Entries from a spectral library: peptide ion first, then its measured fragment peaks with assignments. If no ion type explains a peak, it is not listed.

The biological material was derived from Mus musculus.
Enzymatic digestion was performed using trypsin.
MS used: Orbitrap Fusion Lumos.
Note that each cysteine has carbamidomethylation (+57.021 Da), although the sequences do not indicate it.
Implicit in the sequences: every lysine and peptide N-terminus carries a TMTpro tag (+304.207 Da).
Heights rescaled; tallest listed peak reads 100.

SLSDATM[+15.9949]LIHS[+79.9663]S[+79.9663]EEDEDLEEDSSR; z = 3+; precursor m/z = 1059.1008
110.071  75 [immonium H]
158.092  10 [y1-NH3]
175.119  48 [y1]
217.081  11 [internal ED-CO]
227.066  10 [internal ED-H2O]
241.081  15 [internal EE-H2O]
245.076  18 [internal ED]
251.150  9 [internal IH]
259.091  10 [internal EE]
262.151  11 [y2]
305.214  36 [tag ion]
349.183  100 [y3]
392.246  27 [b1]
464.210  24 [y4]
505.330  18 [b2]
592.361  15 [b3]
593.252  26 [y5]
704.282  10 [y6-H2O]
707.389  82 [b4]
722.293  21 [y6]
778.426  54 [b5]
835.378  92 [y7]
851.479  11 [a6]
861.462  38 [b6-H2O]
879.473  52 [b6]
913.322  13 [y15-H3PO4²⁺]
950.404  24 [y8]
962.508  61 [b7-CH4SO]
1008.497  9 [b7-H2O]
1026.508  30 [b7]
1061.435  21 [y9-H2O]
1075.592  39 [b8-CH4SO]
1079.446  52 [y9]
1139.592  20 [b8]
1188.677  18 [b9-CH4SO]
1194.474  12 [y10]
1305.511  9 [y11-H2O]
1452.556  11 [y12]
1521.577  23 [y13-H3PO4]
Probability correct: 99%

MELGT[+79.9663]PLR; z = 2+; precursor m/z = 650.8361
175.119  34 [y1]
305.214  7 [tag ion]
367.245  5 [y3-H2O]
368.229  13 [y3-NH3]
385.255  100 [y3]
436.254  7 [b1]
468.292  5 [y4-H3PO4]
525.314  5 [y5-H3PO4]
565.297  11 [b2]
638.398  16 [y6-H3PO4]
678.380  10 [b3]
735.401  5 [b4]
767.440  7 [y7-H3PO4]
818.439  47 [b5-H3PO4]
Probability correct: 99%

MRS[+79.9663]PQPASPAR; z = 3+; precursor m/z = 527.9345
112.087  5 [immonium R-NH3]
158.092  6 [y1-NH3]
175.119  34 [y1]
256.129  5 [internal PAS]
296.681  21 [b2²⁺]
305.214  15 [tag ion]
326.182  16 [y3-NH3]
331.192  58 [b3-H3PO4²⁺]
343.208  10 [y3]
379.719  13 [b4-H3PO4²⁺]
380.181  32 [b3²⁺]
430.241  8 [y4]
436.255  7 [b1]
492.736  19 [b5²⁺]
571.308  11 [b8-H3PO4²⁺]
580.316  8 [y6-H2O]
581.304  10 [y6-NH3]
598.330  82 [y6]
611.291  14 [b8-H2O²⁺]
661.376  5 [b3-H3PO4]
709.362  7 [y7-NH3]
823.441  100 [y8]
892.461  11 [y9-H3PO4]
Probability correct: 99%

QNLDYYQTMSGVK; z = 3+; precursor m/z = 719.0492
136.075  62 [immonium Y]
292.128  6 [internal YQ]
305.214  14 [tag ion]
433.272  17 [b1]
451.319  96 [y1]
547.314  19 [b2]
550.387  13 [y2]
607.409  27 [y3]
660.399  9 [b3]
676.426  5 [y4-H2O]
694.441  38 [y4]
775.426  100 [b4]
825.481  11 [y5]
910.494  11 [a5]
926.526  9 [y6]
938.488  85 [b5]
1073.558  9 [a6]
1101.552  30 [b6]
1201.613  18 [a7]
1229.604  8 [b7]
1312.646  8 [b8-H2O]
1330.663  5 [b8]
Probability correct: 99%